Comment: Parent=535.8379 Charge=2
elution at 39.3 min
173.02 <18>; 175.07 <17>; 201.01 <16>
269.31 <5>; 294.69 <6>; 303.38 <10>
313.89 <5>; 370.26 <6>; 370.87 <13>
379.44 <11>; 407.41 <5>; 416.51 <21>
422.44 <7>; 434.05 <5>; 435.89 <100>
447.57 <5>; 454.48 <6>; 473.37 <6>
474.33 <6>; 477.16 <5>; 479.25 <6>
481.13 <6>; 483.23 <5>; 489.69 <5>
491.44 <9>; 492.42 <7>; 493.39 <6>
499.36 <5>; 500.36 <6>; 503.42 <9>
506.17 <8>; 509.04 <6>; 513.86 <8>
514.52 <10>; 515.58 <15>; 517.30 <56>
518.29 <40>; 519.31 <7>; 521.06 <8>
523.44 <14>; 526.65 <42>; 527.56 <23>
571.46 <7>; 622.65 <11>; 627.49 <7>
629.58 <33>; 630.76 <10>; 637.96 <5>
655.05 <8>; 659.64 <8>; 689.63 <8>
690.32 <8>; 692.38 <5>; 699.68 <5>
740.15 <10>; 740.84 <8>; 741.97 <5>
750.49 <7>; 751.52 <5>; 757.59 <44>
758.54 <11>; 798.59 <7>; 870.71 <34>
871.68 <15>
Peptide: SIIQNVLKR
Estimated confidence: confident
Explained intensity: 42%
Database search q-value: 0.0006
Source protein: Large ribosomal subunit protein eL42 (RPL44, P17843)
Position in protein: 79-87
Neutral mass: 1069.661 Da
Residues the ladder does not order: S1-I2, K8-R9
Assigned peaks:
y7++	435.89
y6+	757.59
parent-H2O++	526.65
y7+	870.71
y5+	629.58
y3+	416.51
y4+	515.58
y7+ M+1	871.68
y6+ M+1	758.54
y6++	379.44
y2+	303.38
y5+ M+1	630.76
a6+	627.49

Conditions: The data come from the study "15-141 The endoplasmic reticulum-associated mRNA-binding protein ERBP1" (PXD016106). The sample was taken from Trypanosoma brucei. Sample conditions: material: bloodstream-form cells, affinity-purified protein complexes; extract: tandem affinity purification eluate. For digestion, trypsin was used. MS2 spectra: CID, acquired on LTQ Orbitrap. MS2 resolution: low (0.5 m/z tolerance).